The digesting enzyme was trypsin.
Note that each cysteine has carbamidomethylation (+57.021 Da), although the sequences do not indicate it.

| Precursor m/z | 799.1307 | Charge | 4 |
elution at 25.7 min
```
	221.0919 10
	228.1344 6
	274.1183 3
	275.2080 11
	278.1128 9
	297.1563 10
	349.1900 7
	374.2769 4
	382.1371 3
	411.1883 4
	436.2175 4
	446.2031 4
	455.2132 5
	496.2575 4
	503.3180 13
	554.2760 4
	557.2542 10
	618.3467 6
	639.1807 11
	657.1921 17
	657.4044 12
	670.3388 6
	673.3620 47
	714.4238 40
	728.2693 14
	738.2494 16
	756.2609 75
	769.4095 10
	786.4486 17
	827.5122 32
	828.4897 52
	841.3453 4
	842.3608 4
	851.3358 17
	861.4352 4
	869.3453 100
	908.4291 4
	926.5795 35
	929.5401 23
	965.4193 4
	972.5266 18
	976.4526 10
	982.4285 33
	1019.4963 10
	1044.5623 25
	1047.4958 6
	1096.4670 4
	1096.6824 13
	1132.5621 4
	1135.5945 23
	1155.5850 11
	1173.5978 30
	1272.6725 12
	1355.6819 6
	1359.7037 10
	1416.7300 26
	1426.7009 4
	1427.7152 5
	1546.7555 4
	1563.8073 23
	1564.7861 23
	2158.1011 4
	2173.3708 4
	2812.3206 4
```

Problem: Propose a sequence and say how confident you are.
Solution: EDHCDVLINSAGYGVFGSVEDTPIDEVKK, probability 0.99

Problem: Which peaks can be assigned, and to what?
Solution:
221.0919: int. GY
228.1344: int. IN
275.2080: y2
278.1128: int. GYG
374.2769: y3
382.1371: b3
455.2132: int. PIDE
503.3180: y4
618.3467: y5
639.1807: b5-18
657.1921: b5
728.2693: a6
738.2494: b6-18
756.2609: b6
828.4897: y7
851.3358: b7-18
869.3453: b7
929.5401: y8
982.4285: b8
1044.5623: y9
1096.4670: b9
1155.5850: y10-18
1173.5978: y10
1272.6725: y11
1359.7037: y12
1416.7300: y13
1546.7555: y14-17
1563.8073: y14

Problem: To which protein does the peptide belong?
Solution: Short-chain dehydrogenase/reductase (BIZ48_06620, A0A1Q9JCG9, Helicobacter pylori), residues 79 to 107; number of other genes with the same peptide: 2.

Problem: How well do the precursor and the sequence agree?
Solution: A theoretical m/z of 799.1303 puts the error at +0.5 ppm.

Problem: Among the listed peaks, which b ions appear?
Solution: b3, b5, b6, b7, b8 and b9.